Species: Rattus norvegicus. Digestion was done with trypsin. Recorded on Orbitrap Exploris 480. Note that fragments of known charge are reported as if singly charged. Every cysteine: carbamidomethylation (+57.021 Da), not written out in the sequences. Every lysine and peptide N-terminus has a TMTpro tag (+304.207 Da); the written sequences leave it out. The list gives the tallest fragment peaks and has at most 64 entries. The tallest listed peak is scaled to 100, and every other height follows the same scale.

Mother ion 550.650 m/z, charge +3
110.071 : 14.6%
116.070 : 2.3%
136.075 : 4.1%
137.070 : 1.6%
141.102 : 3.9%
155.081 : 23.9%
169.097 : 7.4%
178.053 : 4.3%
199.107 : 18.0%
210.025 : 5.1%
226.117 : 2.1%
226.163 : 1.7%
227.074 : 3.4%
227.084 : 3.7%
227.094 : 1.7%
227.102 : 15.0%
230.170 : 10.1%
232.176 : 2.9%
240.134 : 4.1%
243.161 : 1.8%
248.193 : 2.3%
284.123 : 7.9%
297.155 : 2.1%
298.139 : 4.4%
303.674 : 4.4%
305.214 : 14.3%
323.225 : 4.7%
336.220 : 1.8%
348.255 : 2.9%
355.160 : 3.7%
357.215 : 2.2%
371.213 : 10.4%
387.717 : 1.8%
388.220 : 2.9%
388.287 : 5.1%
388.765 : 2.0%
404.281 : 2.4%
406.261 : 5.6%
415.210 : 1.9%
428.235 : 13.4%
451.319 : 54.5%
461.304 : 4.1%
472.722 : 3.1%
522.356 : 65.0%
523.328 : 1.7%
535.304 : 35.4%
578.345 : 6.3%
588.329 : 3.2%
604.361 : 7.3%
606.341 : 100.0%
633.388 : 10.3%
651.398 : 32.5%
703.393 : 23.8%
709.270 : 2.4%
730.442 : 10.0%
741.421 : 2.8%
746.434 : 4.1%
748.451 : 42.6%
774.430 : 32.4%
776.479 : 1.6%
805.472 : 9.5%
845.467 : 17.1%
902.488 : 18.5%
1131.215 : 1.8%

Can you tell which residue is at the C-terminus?
K = lysine.

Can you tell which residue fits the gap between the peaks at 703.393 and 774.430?
The distance between the peaks is 71.037, which fits the residue mass of alanine (A), 71.037.

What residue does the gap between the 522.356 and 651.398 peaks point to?
They sit 129.042 apart, and that matches glutamate (E) (residue mass 129.043).

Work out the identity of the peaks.
141.102  int AP-CO
155.081  int GP
169.097  int AP
199.107  int PE-CO
226.117  int AGP
226.163  y1++
227.102  int PE
240.134  int APA
284.123  int GPE
297.155  int PAAG
298.139  int EAP
305.214  cleaved tag
355.160  int AGPE
406.261  b1
451.319  y1
522.356  y2
535.304  b2
578.345  a3
588.329  b3-H2O
606.341  b3
633.388  y3-H2O
651.398  y3
703.393  b4
730.442  y4-H2O
746.434  a5
748.451  y4
774.430  b5
805.472  y5
845.467  b6
902.488  b7

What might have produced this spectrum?
TEAPAAGPEAK
Assignment confidence: firm
Close rivals: none

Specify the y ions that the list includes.
y1, y2, y3, y4 and y5.